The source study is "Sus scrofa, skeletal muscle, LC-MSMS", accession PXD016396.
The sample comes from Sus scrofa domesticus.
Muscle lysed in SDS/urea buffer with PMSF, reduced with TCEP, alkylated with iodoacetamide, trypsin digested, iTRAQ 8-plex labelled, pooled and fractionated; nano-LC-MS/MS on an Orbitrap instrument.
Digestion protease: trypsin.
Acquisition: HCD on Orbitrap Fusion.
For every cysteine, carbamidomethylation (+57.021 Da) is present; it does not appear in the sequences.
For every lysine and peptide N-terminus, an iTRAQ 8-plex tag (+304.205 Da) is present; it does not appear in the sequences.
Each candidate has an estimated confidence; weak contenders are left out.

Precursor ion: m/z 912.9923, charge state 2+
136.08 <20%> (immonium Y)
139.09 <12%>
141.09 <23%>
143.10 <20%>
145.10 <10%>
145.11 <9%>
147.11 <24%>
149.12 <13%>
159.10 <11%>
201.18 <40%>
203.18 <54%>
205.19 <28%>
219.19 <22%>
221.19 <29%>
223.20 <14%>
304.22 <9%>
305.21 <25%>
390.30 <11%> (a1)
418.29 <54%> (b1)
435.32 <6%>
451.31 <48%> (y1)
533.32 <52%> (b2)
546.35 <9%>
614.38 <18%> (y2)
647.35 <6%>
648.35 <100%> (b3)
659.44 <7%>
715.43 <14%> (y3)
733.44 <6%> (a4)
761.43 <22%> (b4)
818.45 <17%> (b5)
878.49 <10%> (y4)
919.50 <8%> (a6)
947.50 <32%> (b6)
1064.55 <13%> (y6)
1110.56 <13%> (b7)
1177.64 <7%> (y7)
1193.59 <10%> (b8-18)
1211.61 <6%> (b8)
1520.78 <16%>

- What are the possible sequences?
  LDDIGEYTYK
Confidence: 99%
Other contenders: none

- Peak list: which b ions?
  b1, b2, b3, b4, b5, b6, b7 and b8.

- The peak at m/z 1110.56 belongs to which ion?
  It is b7 at m/z 1110.56: the first 7 residues (LDDIGEY), charge 1+.